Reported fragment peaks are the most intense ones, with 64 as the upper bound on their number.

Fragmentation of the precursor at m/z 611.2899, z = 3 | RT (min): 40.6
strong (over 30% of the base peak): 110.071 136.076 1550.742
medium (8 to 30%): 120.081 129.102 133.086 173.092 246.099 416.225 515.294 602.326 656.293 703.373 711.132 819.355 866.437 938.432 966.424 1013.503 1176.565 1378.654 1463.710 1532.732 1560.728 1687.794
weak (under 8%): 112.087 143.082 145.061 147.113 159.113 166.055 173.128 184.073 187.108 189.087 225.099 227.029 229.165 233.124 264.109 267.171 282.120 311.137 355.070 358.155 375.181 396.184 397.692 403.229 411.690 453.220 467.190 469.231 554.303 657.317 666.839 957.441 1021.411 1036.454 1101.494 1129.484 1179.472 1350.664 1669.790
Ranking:
1. GSHSMRYFYTSVSRPG (very strong, 99%)
Mods: none
Mass error: +0.4 ppm
Intensity explained: 77%
Residues the ladder does not order: G1-S2, S13-R14, P15-G16
Peak annotations: 1550.742 is y13, 110.071 is H immonium, 136.076 is Y immonium, 703.373 is y7, 602.326 is y6, 120.081 is F immonium, 1687.794 is y14, 1463.710 is y12, 173.092 is y2, 866.437 is y8, 938.432 is a8, 966.424 is b8, 656.293 is b6, 819.355 is b7, 416.225 is y4, 515.294 is y5, 1176.565 is y10, 1532.732 is y13-18, 1013.503 is y9, 225.099 is internal-SH, 159.113 is internal-SV-28, 264.109 is b3-18, 282.120 is b3, 1669.790 is y14-18, 1129.484 is b9, 311.137 is internal-YF, 112.087 is R-17 immonium, 145.061 is b2, 1101.494 is a9, 187.108 is internal-SV, 375.181 is internal-SMR, 189.087 is internal-TS, 666.839 is y11^2

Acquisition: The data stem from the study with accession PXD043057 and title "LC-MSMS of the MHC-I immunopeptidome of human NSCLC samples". Organism(s): Homo sapiens. Recorded for this sample: material: lung tumor tissue; clinical group: non-small cell lung carcinoma; extract: MHC class I immunoprecipitation (W6/32), eluted peptides. Protease digestion: not performed. Acquisition instrument: orbitrap.